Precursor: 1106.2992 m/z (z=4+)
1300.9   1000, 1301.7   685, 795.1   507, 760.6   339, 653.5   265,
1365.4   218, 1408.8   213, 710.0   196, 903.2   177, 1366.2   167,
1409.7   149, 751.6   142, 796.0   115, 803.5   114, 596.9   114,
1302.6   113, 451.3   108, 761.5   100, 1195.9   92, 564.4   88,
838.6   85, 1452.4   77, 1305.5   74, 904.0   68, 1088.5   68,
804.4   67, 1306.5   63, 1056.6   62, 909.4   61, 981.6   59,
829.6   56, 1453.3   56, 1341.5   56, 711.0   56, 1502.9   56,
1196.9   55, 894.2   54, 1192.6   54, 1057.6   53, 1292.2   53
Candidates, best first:
#1 [TMTpro]-QGLEAMEEILTSSEPLDPAEVGDLFYDC[Carbamidomethyl]VDTEIK[TMTpro] [90%]
Modifications: a TMTpro tag on the N-terminus, carbamidomethylation on C28 and a TMTpro tag on K34 | Precursor mass error: -0.0 ppm | Intensity explained: 51% | Bonds covered: 12 of 33 | Protein's organism: Homo sapiens | Residues the ladder does not order: Q1-A5, M6-E8, P15-L16, D17-V29, D30-E32
Identified fragments: 451.3 [y1] | 564.4 [y2] | 596.9 [b8 2+] | 653.5 [b9 2+] | 710.0 [b10 2+] | 760.6 [b11 2+] | 803.5 [b5] | 804.4 [b5 iso1] | 909.4 [y5] | 1192.6 [b8] | 1195.9 [y18 2+] | 1300.9 [y20 2+] | 1305.5 [b9] | 1306.5 [b9 iso1] | 1365.4 [y21 2+] | 1408.8 [y22 2+] | 1452.4 [y23 2+]

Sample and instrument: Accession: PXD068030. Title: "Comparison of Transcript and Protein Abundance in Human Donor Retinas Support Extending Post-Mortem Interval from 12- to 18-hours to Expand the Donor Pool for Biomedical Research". Sample source (organism): Homo sapiens. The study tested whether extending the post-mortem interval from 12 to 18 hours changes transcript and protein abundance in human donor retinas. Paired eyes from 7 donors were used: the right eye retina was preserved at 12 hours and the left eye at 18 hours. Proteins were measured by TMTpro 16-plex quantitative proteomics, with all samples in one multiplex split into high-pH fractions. The sample: material: retina (macular punch inferior to fovea); mixed in multiplex: post-mortem interval 12 h and 18 h, 7 donors; fraction: high pH fraction 24% acetonitrile. The peptides result from digestion with trypsin. The instrument in this experiment was Orbitrap Eclipse; ions were fragmented by CID. MS2 resolution: low (0.5 m/z tolerance).